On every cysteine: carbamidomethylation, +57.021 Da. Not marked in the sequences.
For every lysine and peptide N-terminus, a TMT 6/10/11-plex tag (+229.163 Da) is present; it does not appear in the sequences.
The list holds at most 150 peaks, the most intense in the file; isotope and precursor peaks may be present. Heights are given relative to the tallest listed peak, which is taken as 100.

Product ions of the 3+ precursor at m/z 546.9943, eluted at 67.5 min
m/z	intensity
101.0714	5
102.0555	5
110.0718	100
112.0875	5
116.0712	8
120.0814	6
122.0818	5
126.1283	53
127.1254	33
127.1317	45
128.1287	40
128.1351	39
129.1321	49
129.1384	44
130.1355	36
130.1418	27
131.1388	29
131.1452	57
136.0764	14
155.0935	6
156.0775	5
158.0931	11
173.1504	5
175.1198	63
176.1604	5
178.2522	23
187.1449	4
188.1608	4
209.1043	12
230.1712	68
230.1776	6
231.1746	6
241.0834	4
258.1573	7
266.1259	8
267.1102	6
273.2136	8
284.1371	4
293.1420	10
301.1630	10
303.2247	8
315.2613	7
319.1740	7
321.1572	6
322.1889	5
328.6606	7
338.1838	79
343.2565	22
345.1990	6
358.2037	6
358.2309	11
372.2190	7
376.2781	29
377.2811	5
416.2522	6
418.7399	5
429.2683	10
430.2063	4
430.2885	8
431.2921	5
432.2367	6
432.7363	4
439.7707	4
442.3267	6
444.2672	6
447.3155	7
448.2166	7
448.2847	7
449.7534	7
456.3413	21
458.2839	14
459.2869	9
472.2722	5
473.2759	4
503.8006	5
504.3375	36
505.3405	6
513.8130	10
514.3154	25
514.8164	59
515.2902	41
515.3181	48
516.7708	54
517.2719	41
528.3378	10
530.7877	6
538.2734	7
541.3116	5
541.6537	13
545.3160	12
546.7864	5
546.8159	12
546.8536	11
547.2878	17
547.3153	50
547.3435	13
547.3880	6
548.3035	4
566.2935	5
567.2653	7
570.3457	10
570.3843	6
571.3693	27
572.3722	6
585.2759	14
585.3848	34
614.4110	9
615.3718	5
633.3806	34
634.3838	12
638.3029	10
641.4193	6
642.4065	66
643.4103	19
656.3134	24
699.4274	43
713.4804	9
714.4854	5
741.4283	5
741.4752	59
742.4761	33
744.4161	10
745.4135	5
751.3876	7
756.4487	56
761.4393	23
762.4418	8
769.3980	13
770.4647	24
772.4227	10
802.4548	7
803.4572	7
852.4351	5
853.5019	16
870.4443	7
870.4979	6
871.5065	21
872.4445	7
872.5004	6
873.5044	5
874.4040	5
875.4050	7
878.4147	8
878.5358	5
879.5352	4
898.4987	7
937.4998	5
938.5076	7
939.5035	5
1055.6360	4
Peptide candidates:
1) LVEAVHQEGAK (99%)
Precursor error: +6.4 ppm; Backbone bonds with an ion: 10 of 10; From protein: NADH:flavin oxidoreductase/NADH oxidase (Dhaf_4536, B8FWN9); Taxon: Desulfitobacterium hafniense; Precursor neutral mass: 1637.961 Da; Residues the ladder does not order: none
Peak labels: [(101.07, "immonium Q"), (102.06, "immonium E"), (110.07, "immonium H"), (126.13, "reporter"), (127.13, "reporter"), (127.13, "reporter"), (128.13, "reporter"), (128.14, "reporter"), (129.13, "reporter"), (129.14, "reporter"), (130.14, "reporter"), (130.14, "reporter"), (131.14, "reporter"), (131.15, "reporter"), (230.17, "cleaved tag"), (231.17, "cleaved tag iso1"), (315.26, "a1"), (343.26, "b1"), (372.22, "y5-H2O 2+"), (376.28, "y1"), (377.28, "y1 iso1"), (430.29, "y2-NH3"), (431.29, "y2-NH3 iso1"), (439.77, "b6 2+"), (442.33, "b2"), (447.32, "y2"), (449.75, "y6 2+"), (503.80, "b7 2+"), (504.34, "y3"), (505.34, "y3 iso1"), (571.37, "b3"), (572.37, "b3 iso1"), (614.41, "a4"), (615.37, "y4-H2O"), (633.38, "y4"), (634.38, "y4 iso1"), (642.41, "b4"), (643.41, "b4 iso1"), (713.48, "a5"), (714.49, "a5 iso1"), (741.48, "b5"), (742.48, "b5 iso1"), (744.42, "y5-NH3"), (745.41, "y5-NH3 iso1"), (761.44, "y5"), (762.44, "y5 iso1"), (878.54, "b6"), (879.54, "b6 iso1"), (898.50, "y6")]
Further peaks fit a co-eluting peptide: QAVLDYR, 2+, precursor 547.32. Ions: y1 175.12, y2 338.18, b2 429.27, b3 528.34, y4 566.29, b4 641.42, b5 756.45

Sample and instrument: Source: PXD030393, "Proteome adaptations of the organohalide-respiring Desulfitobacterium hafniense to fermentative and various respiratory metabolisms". This sample is of Desulfitobacterium hafniense DCB-2 origin. Sample details: strain: DCB-2; material: cells; extract: OFF-Gel peptide fraction; fraction: 05. Cleaved with trypsin. Tandem mass spectra were obtained on Orbitrap Fusion Lumos by means of HCD fragmentation.